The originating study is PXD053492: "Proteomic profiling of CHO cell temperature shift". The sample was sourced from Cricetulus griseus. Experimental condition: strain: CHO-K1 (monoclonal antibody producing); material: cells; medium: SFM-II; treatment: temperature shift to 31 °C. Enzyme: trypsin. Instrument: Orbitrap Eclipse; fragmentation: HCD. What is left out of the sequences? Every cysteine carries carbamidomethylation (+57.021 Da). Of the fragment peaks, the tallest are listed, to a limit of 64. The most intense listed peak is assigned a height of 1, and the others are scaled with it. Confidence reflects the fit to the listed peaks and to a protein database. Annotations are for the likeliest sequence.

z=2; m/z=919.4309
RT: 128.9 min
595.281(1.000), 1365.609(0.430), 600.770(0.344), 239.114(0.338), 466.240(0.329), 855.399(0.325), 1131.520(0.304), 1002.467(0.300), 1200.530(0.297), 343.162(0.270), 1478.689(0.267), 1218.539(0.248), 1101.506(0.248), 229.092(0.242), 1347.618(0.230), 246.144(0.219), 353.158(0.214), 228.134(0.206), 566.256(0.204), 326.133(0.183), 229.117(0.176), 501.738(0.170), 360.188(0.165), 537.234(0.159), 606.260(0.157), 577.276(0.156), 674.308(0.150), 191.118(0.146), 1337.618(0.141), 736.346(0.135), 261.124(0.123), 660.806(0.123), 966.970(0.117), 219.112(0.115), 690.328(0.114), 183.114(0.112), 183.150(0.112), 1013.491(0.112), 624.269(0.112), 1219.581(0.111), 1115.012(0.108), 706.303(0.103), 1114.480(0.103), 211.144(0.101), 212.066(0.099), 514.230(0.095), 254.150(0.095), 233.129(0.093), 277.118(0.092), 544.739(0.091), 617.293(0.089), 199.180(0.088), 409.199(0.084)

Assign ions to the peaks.
595.281: b5+
1365.609: b11+
600.770: b10-H2O++
239.114: b2+
466.240: b4+
855.399: b7+
1131.520: b9+
1002.467: b8+
1200.530: b10-H2O+
343.162: y3-NH3+
1478.689: b12+
1218.539: b10+
229.092: internal-NN
246.144: y2+
353.158: b3+
228.134: y2-H2O+
566.256: b9++
229.117: y2-NH3+
501.738: b8++
360.188: y3+
537.234: internal-EPYF
577.276: b5-H2O+
674.308: b11-H2O++
1337.618: a11+
261.124: internal-PY
624.269: internal-PYFES
1114.480: b9-NH3+
233.129: internal-PY-CO
277.118: internal-FE

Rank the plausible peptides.
THNLEPYFESFINNL
Estimated confidence: highly likely

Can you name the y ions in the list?
y2 and y3.